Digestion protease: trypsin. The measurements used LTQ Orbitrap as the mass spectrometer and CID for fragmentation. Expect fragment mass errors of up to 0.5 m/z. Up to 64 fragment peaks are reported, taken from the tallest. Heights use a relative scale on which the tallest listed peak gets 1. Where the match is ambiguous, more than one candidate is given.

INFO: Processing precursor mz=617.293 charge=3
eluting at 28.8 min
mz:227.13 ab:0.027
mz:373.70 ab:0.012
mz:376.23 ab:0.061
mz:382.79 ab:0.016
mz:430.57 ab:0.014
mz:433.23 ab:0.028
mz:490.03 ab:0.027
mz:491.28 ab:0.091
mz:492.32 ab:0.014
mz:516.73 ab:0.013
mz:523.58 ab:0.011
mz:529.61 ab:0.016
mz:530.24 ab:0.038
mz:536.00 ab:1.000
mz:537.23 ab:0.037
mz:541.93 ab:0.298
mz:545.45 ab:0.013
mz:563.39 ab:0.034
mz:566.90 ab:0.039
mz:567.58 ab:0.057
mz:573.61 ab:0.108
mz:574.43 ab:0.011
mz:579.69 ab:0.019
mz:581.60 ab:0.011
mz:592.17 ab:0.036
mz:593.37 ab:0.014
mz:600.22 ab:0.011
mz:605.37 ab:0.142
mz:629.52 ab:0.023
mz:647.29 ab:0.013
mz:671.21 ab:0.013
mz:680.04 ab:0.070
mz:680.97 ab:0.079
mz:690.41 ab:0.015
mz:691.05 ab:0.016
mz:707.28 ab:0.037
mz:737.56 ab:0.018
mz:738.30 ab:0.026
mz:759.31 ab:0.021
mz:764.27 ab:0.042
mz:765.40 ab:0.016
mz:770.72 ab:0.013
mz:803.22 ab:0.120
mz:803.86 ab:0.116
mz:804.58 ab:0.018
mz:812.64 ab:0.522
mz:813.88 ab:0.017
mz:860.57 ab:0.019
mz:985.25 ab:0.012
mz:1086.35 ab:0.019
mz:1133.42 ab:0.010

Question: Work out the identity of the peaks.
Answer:
376.23  y1+ +K[TMT6plex]
491.28  y2+ +D
707.28  y4+ +DT
433.23  y6++ +TG
812.64  y13++
227.13  b2+ +[Acetyl]-AL
803.22  y13-H2O++
563.39  b11-H2O++
492.32  y2+ isotope

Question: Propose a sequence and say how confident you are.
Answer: [Acetyl]-ALPQSEDAMTGDTDK[TMT6plex]
Confidence: 0.99

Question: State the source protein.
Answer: Isoform 4 of Ankyrin-3 (ANK3, Q12955-6), residues 2 to 16.